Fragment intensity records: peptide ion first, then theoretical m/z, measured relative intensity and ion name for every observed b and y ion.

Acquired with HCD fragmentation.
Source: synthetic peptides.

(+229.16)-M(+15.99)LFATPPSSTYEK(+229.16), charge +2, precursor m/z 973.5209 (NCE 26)
```
mz[376.276]=20 [y1]
mz[377.206]=19 [b1]
mz[490.290]=16 [b2]
mz[505.318]=7 [y2]
mz[569.303]=13 [y8++]
mz[637.358]=19 [b3]
mz[668.382]=6 [y3]
mz[708.395]=25 [b4]
mz[769.429]=4 [y4]
mz[809.443]=69 [b5]
mz[856.461]=4 [y5]
mz[906.496]=11 [b6]
mz[943.493]=3 [y6]
mz[1040.546]=9 [y7]
mz[1137.599]=100 [y8]
mz[1238.647]=19 [y9]
mz[1309.684]=14 [y10]
mz[1456.752]=9 [y11]
mz[1569.836]=5 [y12]
```

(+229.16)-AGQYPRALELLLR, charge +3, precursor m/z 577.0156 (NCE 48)
```
mz[175.119]=100 [y1]
mz[288.203]=11 [y2]
mz[301.207]=15 [b1]
mz[358.229]=30 [b2]
mz[401.287]=7 [y3]
mz[451.756]=12 [b6++]
mz[486.287]=65 [b3]
mz[514.371]=18 [y4]
mz[540.848]=3 [y9++]
mz[543.817]=9 [b8++]
mz[608.338]=51 [b9++]
mz[643.414]=9 [y5]
mz[649.351]=21 [b4]
mz[664.880]=7 [b10++]
mz[714.920]=2 [y12++]
mz[721.422]=2 [b11++]
mz[746.403]=2 [b5]
mz[756.498]=7 [y6]
mz[827.535]=11 [y7]
mz[1215.668]=2 [b9]
```

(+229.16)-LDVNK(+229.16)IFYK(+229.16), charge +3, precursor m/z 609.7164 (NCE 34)
```
mz[343.254]=50 [b1]
mz[376.276]=25 [y1]
mz[458.281]=75 [b2]
mz[514.829]=50 [b5++]
mz[539.339]=25 [y2]
mz[571.371]=75 [b6++]
mz[635.900]=25 [y6++]
mz[644.905]=50 [b7++]
mz[685.434]=100 [y7++]
mz[686.407]=75 [y3]
mz[742.948]=50 [y8++]
mz[799.492]=50 [y4]
```

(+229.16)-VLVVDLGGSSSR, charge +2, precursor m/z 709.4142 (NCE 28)
```
mz[175.119]=8 [y1]
mz[262.151]=2 [y2]
mz[329.239]=49 [b1]
mz[436.215]=1 [y4]
mz[442.323]=27 [b2]
mz[493.237]=2 [y5]
mz[541.391]=24 [b3]
mz[550.258]=7 [y6]
mz[640.460]=12 [b4]
mz[663.342]=100 [y7]
mz[755.486]=86 [b5]
mz[778.369]=11 [y8]
mz[868.570]=7 [b6]
mz[877.437]=17 [y9]
mz[976.506]=14 [y10]
mz[982.613]=2 [b8]
mz[1069.646]=2 [b9]
mz[1089.590]=30 [y11]
mz[1243.710]=2 [b11]
```

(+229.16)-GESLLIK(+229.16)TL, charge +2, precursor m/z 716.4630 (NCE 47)
```
mz[287.192]=18 [b1]
mz[416.234]=40 [b2]
mz[503.266]=76 [b3]
mz[590.407]=27 [y3]
mz[600.392]=7 [b7++]
mz[616.350]=100 [b4]
mz[703.492]=15 [y4]
mz[729.434]=82 [b5]
mz[816.576]=6 [y5]
mz[842.518]=20 [b6]
mz[1016.692]=3 [y7]
```